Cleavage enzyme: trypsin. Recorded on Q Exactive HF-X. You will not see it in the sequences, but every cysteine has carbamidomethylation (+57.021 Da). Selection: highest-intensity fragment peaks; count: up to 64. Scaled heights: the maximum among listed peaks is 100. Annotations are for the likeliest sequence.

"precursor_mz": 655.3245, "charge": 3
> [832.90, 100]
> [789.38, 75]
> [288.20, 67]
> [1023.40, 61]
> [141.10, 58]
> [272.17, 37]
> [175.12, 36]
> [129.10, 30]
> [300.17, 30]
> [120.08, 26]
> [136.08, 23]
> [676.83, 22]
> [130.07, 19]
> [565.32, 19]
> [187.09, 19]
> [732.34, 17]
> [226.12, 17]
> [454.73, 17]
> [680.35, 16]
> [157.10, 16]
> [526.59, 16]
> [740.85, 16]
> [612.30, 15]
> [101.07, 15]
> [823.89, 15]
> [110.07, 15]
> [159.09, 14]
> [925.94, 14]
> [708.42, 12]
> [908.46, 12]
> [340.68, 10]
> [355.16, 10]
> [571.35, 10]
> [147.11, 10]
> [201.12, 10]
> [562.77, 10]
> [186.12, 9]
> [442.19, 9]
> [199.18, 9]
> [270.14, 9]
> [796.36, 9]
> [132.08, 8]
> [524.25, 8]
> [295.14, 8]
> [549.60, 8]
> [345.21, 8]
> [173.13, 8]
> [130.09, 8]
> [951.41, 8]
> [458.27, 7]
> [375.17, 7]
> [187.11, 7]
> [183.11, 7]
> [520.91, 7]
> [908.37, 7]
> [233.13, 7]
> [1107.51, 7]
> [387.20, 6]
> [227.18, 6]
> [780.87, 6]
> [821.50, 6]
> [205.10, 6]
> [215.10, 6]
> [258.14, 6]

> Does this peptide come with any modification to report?
The answer is no.

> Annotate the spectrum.
m/z 175.12: y1 +R
m/z 565.32: y4 +AYR
m/z 680.35: y5 +D
m/z 340.68: y5++
m/z 908.46: y7 +LD
m/z 454.73: y7++
m/z 562.77: y9++ +TD
m/z 676.83: y11++ +EV
m/z 740.85: y12++ +Q
m/z 789.38: y13++ +P
m/z 526.59: y13+++
m/z 832.90: y14++ +S
m/z 925.94: y15++ +W
m/z 300.17: b2 +LW
m/z 387.20: b3 +S
m/z 1107.51: y9-NH3
m/z 732.34: y12-NH3++
m/z 780.87: y13-NH3++
m/z 823.89: y14-H2O++
m/z 272.17: a2
m/z 173.13: VT-CO internal
m/z 183.11: VT-H2O internal
m/z 201.12: VT internal
m/z 226.12: PQ internal
m/z 355.16: PQE internal
m/z 442.19: SPQE internal
m/z 101.07: imm Q
m/z 136.08: imm Y
m/z 159.09: imm W

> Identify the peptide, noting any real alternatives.
LWSPQEVTDLDDAYRR
P(correct): 99%
Probably mixed in: TMQALPYNTQGNSNNYLHLSVPR (4+), giving y4 458.27, y5 571.35, y6 708.42, y7 821.50